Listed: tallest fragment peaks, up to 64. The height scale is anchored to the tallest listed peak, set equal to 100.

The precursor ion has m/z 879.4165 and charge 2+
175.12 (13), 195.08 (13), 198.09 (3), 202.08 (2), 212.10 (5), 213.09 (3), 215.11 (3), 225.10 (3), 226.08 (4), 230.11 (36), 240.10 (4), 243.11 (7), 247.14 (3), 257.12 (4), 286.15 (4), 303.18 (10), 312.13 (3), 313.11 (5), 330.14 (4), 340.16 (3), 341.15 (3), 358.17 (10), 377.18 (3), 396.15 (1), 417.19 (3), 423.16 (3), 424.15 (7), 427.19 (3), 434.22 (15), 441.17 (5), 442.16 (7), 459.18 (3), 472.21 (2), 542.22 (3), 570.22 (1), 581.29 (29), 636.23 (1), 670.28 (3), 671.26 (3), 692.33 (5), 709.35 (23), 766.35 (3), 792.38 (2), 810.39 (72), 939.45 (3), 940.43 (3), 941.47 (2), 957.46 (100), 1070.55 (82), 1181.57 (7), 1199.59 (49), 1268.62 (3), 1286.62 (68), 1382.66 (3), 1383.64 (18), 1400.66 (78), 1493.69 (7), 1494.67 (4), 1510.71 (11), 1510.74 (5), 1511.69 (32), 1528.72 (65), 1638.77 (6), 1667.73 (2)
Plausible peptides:
1. TQQNSELFTQFMQR 0.99
Formula: C75H116N22O25S
Calculated monoisotopic mass: 1756.8203 Da
Share of listed intensity explained: 89%
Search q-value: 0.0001
Protein match: Ubiquilin-4 (LOC113503585, A0A7E5WL69)
Position in protein: 450-463
Organism: Trichoplusia ni
Measured neutral mass: 1756.818 Da
Ion assignments:
175.12 13 y1
195.08 13 ?
198.09 3 ?
202.08 2 int(NS)
212.10 5 b2-H2O
213.09 3 b2-NH3
215.11 3 int(QN-CO)
225.10 3 ?
226.08 4 ?
230.11 36 b2
240.10 4 ?
243.11 7 int(QN)
247.14 3 ?
257.12 4 int(QQ)
286.15 4 y2-NH3
303.18 10 y2
312.13 3 int(QNS-H2O)
313.11 5 ?
330.14 4 int(QNS)
340.16 3 b3-H2O
341.15 3 b3-NH3
358.17 10 b3
377.18 3 int(FTQ)
396.15 1 ?
417.19 3 y3-NH3
423.16 3 ?
424.15 7 ?
427.19 3 ?
434.22 15 y3
441.17 5 ?
442.16 7 ?
459.18 3 int(QNSE)
472.21 2 ?
542.22 3 b5-NH3
570.22 1 ?
581.29 29 y4
636.23 1 ?
670.28 3 b6-H2O
671.26 3 b6-NH3
692.33 5 ?
709.35 23 y5
766.35 3 ?
792.38 2 y6-H2O
810.39 72 y6
939.45 3 y7-H2O
940.43 3 y7-NH3
941.47 2 ?
957.46 100 y7
1070.55 82 y8
1181.57 7 ?
1199.59 49 y9
1268.62 3 y10-H2O
1286.62 68 y10
1382.66 3 y11-H2O
1383.64 18 y11-NH3
1400.66 78 y11
1493.69 7 ?
1494.67 4 ?
1510.71 11 y12-H2O
1510.74 5 ?
1511.69 32 y12-NH3
1528.72 65 y12
1638.77 6 y13-H2O
1667.73 2 ?

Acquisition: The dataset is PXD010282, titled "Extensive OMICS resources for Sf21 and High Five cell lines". Organisms in this study: Spodoptera frugiperda and Trichoplusia ni. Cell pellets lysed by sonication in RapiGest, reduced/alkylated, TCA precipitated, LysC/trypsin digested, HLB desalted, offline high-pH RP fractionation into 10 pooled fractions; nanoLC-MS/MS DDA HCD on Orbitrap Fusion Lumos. Recorded for this sample: strain: High Five; material: cells; extract: tryptic peptides, high pH reversed-phase prefractionated; method: MaxQuant Andromeda peak list, HCD FTMS. Enzymatic digestion was performed using trypsin. Charge deconvolution was applied to those fragments whose charge was readable.